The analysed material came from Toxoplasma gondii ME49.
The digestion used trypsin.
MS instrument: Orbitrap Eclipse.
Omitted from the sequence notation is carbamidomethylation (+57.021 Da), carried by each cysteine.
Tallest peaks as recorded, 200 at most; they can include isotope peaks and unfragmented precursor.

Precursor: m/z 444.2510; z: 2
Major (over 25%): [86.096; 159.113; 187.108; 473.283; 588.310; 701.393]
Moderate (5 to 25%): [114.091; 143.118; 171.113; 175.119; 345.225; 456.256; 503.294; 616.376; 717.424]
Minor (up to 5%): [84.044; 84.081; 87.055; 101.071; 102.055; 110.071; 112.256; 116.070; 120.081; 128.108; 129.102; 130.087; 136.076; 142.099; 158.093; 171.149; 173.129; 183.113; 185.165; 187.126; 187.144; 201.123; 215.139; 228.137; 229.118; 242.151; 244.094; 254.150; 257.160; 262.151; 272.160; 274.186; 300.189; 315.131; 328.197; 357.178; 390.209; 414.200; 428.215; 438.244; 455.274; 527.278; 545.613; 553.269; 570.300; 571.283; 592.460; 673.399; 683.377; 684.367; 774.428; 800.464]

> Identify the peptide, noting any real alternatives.
1. SVLDQAVR - 0.99

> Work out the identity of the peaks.
84.04  immonium Q-NH3
86.10  immonium L/I
101.07  immonium Q
143.12  internal AV-CO
158.09  y1-NH3
159.11  a2
171.11  internal AV
175.12  y1
187.11  b2
201.12  internal LD-CO
229.12  internal LD
244.09  internal DQ
257.16  y2-NH3
274.19  y2
300.19  b3
315.13  internal DQA
328.20  y3-NH3
345.23  y3
357.18  internal LDQ
414.20  internal DQAV
428.22  internal LDQA
455.27  y4-H2O
456.26  y4-NH3
473.28  y4
570.30  y5-H2O
571.28  y5-NH3
588.31  y5
683.38  y6-H2O
684.37  y6-NH3
701.39  y6
800.46  y7

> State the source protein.
N-acyl-phosphatidylethanolamine-hydrolyzing phospholipase D family protein (TGME49_320490, A0A125YX08), residues 371 to 378.

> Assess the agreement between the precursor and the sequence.
Theory gives m/z 444.2509; the error is then +0.2 ppm.